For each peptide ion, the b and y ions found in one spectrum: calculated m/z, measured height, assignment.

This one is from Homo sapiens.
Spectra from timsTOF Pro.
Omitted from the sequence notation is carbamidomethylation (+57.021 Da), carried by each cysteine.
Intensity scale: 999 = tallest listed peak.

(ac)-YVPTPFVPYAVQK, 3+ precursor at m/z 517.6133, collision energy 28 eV
402.7343 999 y7^2
476.2686 563 y8^2
608.3402 890 y5
673.3794 315 y12^2
747.3712 260 b6
804.4614 672 y7
951.5298 630 y8

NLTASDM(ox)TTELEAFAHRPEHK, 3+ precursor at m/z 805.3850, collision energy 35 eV
228.1343 458 b2
329.1819 398 b3
666.3682 430 y5
667.8518 578 y11^2
732.3731 462 y12^2
782.8970 458 y13^2
803.4271 245 y6
833.4208 139 y14^2
850.3611 310 b8
906.9385 319 y15^2
964.4520 407 y16^2
1007.9680 495 y17^2
1021.5327 412 y8
1043.4866 879 y18^2
1094.0104 999 y19^2
1134.5211 476 b20^2

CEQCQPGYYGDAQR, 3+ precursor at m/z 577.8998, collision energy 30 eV
290.0805 999 b2
374.2146 777 y3
489.2416 795 y4
546.2631 416 y5
860.3026 925 b7
872.3897 444 y7
929.4112 694 y8
1026.4640 749 y9

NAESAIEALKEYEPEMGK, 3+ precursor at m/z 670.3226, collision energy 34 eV
204.1343 188 y2
315.1299 245 b3
335.1747 146 y3
555.7604 217 y9^2
561.2701 999 y5
586.2831 217 b6
612.3025 283 y10^2
660.3275 645 b12^2
690.3127 137 y6
712.3423 280 y12^2
768.8843 274 y13^2
804.4029 63 y14^2
847.9189 348 y15^2
899.4469 260 b9
903.4167 243 b16^2
912.4402 508 y16^2
947.9588 265 y17^2
982.4186 374 y8
1110.5135 220 y9
1294.6348 417 y11